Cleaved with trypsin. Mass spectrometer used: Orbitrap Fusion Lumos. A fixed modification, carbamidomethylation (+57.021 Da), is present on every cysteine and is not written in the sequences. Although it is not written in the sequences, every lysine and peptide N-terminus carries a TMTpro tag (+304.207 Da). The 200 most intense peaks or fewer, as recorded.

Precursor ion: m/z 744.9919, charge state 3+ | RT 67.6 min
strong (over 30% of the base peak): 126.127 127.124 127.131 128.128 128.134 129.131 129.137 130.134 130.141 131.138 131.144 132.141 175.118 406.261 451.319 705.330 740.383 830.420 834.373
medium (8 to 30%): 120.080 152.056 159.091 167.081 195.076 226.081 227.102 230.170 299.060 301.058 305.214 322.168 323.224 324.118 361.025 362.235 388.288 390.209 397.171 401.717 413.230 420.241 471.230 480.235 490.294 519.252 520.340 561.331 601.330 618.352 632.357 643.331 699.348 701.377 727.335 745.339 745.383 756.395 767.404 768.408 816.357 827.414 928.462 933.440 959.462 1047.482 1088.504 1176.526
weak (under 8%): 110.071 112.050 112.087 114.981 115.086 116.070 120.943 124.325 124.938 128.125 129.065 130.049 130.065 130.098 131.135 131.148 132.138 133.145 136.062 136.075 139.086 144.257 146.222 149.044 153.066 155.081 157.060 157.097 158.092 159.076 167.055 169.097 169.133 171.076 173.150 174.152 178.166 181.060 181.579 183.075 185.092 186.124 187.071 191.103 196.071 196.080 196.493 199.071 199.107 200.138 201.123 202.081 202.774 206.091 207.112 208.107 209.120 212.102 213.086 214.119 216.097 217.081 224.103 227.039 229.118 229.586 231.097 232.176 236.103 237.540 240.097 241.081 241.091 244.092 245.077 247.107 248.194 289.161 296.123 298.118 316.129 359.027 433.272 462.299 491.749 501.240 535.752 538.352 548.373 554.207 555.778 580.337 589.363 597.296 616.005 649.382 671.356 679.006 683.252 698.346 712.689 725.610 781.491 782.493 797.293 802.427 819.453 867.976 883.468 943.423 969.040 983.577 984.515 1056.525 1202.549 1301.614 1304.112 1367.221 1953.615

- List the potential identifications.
  TPES(+79.97)EEENVEWETNR (prob. 99%)

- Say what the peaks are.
  R-NH3 immonium (112.09); reporter (126.13); reporter (127.12); reporter (127.13); reporter (128.13); reporter (128.13); reporter (128.13); reporter (129.13); reporter (129.14); reporter (130.13); reporter (130.14); reporter (131.14); reporter (131.14); reporter (131.14); reporter (131.15); reporter (132.14); reporter (132.14); reporter (133.15); y1-NH3+ (158.09); W immonium (159.09); y1+ (175.12); y2+ (289.16); whole tag (305.21); y3+ (390.21); b1+ (406.26); y4-H2O+ (501.24); y4+ (519.25); b3+ (632.36); b4-H3PO4+ (701.38); y5+ (705.33); y6-H2O+ (816.36); b5-H3PO4+ (830.42); y6+ (834.37); y7+ (933.44); b6-H3PO4+ (959.46); y8+ (1047.48); b7-H3PO4+ (1088.50); y9+ (1176.53); b8-H3PO4+ (1202.55); b9-H3PO4+ (1301.61)

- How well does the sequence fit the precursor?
  The error is -0.3 ppm, given a calculated m/z of 744.9921.

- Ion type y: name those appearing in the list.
  y1, y2, y3, y4, y5, y6, y7, y8 and y9.

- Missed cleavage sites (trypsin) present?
  No missed sites.